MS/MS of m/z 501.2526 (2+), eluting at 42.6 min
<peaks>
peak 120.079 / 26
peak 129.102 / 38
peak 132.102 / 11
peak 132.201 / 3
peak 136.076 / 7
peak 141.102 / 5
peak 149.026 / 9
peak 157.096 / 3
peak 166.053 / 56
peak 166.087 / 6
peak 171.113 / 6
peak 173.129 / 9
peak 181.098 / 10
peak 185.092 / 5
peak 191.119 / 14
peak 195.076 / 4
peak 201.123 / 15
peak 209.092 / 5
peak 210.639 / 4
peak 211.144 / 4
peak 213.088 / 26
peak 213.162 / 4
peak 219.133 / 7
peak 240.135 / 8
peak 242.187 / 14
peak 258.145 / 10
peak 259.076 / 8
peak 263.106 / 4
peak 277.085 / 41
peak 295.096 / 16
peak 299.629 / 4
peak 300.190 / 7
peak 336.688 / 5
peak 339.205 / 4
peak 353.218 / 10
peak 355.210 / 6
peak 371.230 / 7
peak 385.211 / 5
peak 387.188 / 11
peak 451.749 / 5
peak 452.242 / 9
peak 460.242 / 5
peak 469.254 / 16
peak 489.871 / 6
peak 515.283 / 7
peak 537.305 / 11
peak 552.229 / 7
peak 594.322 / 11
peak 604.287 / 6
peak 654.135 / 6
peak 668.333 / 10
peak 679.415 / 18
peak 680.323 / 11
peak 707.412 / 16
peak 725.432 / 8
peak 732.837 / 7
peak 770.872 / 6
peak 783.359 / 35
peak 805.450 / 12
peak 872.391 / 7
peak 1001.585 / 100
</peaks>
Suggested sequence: (pyro)-QPLKSGIEM(ox)
Confidence: firm, 99%
Modified residues: cyclisation to pyroglutamate on the N-terminus and oxidation on M9
Theoretical neutral mass: 1000.4899 Da
Intensity explained: 33%
Bond coverage: 7 of 8
Neutral mass: 1000.491 Da
Order not fixed by the main ion series: Q1-P2
Fragment ions: 166.053 is y1, 181.098 is a2, 209.092 is b2, 240.135 is int(SGI-H2O), 258.145 is int(SGI), 277.085 is y2-H2O, 295.096 is y2, 387.188 is int(SGIE), 469.254 is p-CH4SO++, 537.305 is b5, 552.229 is y5, 594.322 is b6, 679.415 is a7, 680.323 is y6, 707.412 is b7

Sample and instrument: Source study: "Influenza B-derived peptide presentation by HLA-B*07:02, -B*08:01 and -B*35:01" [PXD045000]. Source organism: Homo sapiens. Experimental condition: strain: C1R.B*07:02; material: B-lymphoblastoid cells; genotype: transfected with HLA-B*07:02; treatment: uninfected; extract: HLA class I peptides immunopurified with W6/32 antibody; fraction: pool 4. Digestion: none; peptides measured without protease treatment. Tandem mass spectra were obtained on Q Exactive.